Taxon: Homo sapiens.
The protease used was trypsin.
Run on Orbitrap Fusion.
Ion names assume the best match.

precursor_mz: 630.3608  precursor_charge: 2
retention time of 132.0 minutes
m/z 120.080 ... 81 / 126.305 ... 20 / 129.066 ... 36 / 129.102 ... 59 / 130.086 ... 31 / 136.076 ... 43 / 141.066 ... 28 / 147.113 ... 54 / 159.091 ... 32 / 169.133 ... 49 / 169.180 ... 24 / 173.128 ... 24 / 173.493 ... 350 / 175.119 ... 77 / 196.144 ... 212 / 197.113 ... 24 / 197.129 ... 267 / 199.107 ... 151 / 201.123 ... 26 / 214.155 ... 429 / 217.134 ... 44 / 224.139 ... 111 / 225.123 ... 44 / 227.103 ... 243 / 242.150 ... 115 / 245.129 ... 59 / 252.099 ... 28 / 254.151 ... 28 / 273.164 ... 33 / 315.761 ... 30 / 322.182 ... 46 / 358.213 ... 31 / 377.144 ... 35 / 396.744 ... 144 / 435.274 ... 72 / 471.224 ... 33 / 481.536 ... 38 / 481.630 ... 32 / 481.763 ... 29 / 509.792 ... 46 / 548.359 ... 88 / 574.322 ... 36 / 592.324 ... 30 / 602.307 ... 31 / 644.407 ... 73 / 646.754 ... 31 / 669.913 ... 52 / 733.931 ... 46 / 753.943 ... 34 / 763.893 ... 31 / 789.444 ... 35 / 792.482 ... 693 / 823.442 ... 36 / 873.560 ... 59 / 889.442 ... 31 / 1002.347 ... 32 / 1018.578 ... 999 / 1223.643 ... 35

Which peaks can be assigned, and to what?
[(120.080, "immonium F"), (175.119, "y1+"), (199.107, "int(PE-CO)"), (214.155, "a2+"), (217.134, "int(PF-CO)"), (224.139, "b2-H2O+"), (225.123, "b2-NH3+"), (227.103, "int(PE)"), (242.150, "b2+"), (245.129, "int(PF)"), (358.213, "int(PFI)"), (396.744, "y6++"), (435.274, "y3+"), (471.224, "int(PEPF)"), (509.792, "y8++"), (548.359, "y4+"), (792.482, "y6+"), (1018.578, "y8+")]

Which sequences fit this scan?
QLPEPFILFR
How sure: very strong, 99%

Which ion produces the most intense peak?
The peak at m/z 1018.578 is y8+: the last 8 residues (PEPFILFR), charge 1+.

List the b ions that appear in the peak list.
b2.

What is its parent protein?
Rho GTPase-activating protein 29 (ARHGAP29, Q52LW3), residues 749 to 758.

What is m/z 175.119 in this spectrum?
Identity of m/z 175.119: y1+ - the last residue (R), charge 1+.